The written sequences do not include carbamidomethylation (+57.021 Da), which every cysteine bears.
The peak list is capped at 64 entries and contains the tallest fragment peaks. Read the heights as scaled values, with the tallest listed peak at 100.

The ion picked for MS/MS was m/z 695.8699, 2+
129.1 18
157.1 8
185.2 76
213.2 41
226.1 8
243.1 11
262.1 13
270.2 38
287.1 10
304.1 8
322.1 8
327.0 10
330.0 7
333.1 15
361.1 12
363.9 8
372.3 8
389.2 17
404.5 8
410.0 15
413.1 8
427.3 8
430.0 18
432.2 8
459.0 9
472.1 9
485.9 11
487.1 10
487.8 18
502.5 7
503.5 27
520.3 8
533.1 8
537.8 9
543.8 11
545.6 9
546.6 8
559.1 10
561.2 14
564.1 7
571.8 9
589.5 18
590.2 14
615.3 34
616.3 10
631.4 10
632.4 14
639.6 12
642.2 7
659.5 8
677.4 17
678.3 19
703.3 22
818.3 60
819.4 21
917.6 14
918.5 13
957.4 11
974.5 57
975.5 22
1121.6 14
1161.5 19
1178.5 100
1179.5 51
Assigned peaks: 389.2 [y3]; 503.5 [y4]; 632.4 [y5]; 703.3 [y6]; 818.3 [y7]; 410.0 [y7++]; 917.6 [y8]; 974.5 [y9]; 487.8 [y9++]; 1121.6 [y10]; 1178.5 [y11]; 639.6 [y12++]; 213.2 [b2]; 270.2 [b3]; 129.1 [y1-H2O]; 372.3 [y3-NH3]; 615.3 [y5-NH3]; 957.4 [y9-NH3]; 1161.5 [y11-NH3]; 185.2 [a2]; 616.3 [y5-NH3 M+1]; 819.4 [y7 M+1]; 975.5 [y9 M+1]; 1179.5 [y11 M+1]
Putative peptide: IVGFGVDAENNKK
Assignment confidence: almost certain, 99%
Modifications: none
Elemental formula: C61H99N17O20
Share of listed intensity explained: 64%
Backbone bonds with an ion: 10 of 12
Neutral mass: 1389.725 Da

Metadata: Sample origin: Solanum lycopersicum. Recorded for this sample: strain: Micro-Tom; material: fruit plastoglobules. Digest: trypsin. Instrument used: Orbitrap Exploris 480. Fragment tolerance: 0.5 m/z.